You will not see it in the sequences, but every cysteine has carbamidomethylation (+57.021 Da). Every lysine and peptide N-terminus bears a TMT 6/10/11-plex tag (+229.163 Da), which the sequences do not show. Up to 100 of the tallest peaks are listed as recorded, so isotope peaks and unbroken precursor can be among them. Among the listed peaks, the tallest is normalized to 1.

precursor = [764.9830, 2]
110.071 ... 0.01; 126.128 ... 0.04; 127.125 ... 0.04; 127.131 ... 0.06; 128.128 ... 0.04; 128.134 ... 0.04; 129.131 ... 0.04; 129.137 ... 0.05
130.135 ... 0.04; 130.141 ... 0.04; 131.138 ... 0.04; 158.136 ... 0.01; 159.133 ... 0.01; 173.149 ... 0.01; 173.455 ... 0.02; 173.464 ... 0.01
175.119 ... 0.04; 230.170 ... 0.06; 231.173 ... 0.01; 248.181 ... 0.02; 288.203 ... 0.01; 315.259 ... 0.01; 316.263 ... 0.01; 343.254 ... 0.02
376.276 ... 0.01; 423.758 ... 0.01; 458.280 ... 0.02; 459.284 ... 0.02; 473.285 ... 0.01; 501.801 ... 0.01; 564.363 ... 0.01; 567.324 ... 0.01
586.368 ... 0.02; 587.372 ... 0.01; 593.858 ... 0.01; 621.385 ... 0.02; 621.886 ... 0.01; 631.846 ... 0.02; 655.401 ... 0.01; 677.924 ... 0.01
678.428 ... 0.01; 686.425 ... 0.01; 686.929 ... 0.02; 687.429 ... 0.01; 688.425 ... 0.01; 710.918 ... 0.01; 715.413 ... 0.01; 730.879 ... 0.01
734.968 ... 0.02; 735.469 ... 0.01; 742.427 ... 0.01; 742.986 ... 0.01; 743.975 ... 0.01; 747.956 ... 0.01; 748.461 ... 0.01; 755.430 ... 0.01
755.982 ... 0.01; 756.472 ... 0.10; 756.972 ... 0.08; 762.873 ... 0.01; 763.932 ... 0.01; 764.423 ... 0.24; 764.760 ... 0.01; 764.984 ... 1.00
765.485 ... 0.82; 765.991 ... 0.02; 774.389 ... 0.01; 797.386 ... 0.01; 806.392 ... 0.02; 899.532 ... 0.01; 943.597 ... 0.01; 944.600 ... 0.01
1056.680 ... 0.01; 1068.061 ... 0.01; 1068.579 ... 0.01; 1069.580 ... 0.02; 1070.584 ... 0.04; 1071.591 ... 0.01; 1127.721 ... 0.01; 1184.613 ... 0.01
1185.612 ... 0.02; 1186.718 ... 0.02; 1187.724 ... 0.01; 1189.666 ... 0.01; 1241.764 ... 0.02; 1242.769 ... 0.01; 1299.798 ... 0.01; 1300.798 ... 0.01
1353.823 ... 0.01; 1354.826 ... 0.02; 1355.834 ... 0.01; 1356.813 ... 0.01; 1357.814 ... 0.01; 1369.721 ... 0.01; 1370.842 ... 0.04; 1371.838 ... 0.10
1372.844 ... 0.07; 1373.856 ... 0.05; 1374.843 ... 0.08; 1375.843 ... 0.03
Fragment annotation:
764.984 precursor^2
765.485 precursor^2 iso1
756.472 precursor-NH3^2
756.972 precursor-NH3^2 iso1
230.170 tag ion
127.131 reporter ion
129.137 reporter ion
130.141 reporter ion
128.128 reporter ion
131.138 reporter ion
128.134 reporter ion
130.135 reporter ion
129.131 reporter ion
127.125 reporter ion
126.128 reporter ion
175.119 y1
765.991 precursor^2 iso2
621.385 b7^2
1186.718 y8
586.368 y5
1241.764 b7
343.254 b1
943.597 b4
755.982 precursor-H2O^2
315.259 a1
621.886 b7^2 iso1
1187.724 y8 iso1
1242.769 b7 iso1
677.924 b8^2
678.428 b8^2 iso1
1127.721 b6
715.413 y6
564.363 b6^2
593.858 y8^2
288.203 y2
587.372 y5 iso1
473.285 y4
316.263 a1 iso1
944.600 b4 iso1
1056.680 b5
231.173 tag ion iso1
Shortlist:
1. INKELANIR (0.99)
Mods: only the fixed ones | Calculated monoisotopic mass: 1527.9503 Da | Error: +0.8 ppm | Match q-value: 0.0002 | Residues the ladder does not order: N2-K3

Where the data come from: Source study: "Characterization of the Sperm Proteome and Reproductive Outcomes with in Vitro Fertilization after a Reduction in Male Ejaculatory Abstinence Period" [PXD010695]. The specimen is from Homo sapiens. The sample: material: sperm from semen; clinical group: normal. The protease here was trypsin. Instrument: Orbitrap Fusion, HCD.